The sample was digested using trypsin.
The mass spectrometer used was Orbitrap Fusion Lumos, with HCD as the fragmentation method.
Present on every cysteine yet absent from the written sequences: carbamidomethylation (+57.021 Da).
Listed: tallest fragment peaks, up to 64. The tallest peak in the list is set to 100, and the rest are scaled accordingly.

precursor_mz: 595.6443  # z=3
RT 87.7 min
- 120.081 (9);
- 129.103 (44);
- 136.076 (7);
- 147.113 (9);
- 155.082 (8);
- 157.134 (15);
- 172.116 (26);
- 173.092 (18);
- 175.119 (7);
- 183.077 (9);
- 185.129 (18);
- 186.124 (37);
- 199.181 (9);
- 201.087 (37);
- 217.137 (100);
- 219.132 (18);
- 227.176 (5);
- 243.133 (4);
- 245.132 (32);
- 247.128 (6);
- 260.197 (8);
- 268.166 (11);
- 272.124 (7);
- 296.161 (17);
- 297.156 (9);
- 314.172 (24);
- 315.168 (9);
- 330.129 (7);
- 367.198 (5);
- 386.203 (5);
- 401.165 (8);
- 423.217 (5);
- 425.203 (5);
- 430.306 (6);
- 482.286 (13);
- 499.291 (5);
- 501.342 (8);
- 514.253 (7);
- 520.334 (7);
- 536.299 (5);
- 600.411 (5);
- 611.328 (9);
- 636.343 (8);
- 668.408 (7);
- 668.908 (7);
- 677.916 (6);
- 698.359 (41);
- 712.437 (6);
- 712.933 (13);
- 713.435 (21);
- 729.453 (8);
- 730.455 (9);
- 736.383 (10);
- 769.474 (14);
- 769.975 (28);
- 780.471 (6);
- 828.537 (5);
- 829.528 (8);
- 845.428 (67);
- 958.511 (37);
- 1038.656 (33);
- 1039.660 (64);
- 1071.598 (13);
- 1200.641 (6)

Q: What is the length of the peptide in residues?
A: The peptide is 16 residues long.

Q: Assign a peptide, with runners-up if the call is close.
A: EAIAEAELLFSEGHIR
Confidence: 0.99
Next best: none in contention

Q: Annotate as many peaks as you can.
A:
175.119 y1
482.286 y4
611.328 y5
698.359 y6
845.428 y7
423.217 y7 2+
958.511 y8
1071.598 y9
536.299 y9 2+
1200.641 y10
636.343 y11 2+
736.383 y13 2+
201.087 b2
314.172 b3
514.253 b5
183.077 b2-H2O
296.161 b3-H2O
367.198 b4-H2O
173.092 a2
272.124 AEA internal
330.129 EAE internal
401.165 AEAE internal
120.081 imm F
Probable second peptide in the scan: MIIAEGKPLVEVAGLIK, charge 3, m/z 594.36; its peaks: y1 147.113, b2 245.132, y2 260.197, y4 430.306, y5 501.342, y6 600.411, y7 729.453, y10 1038.656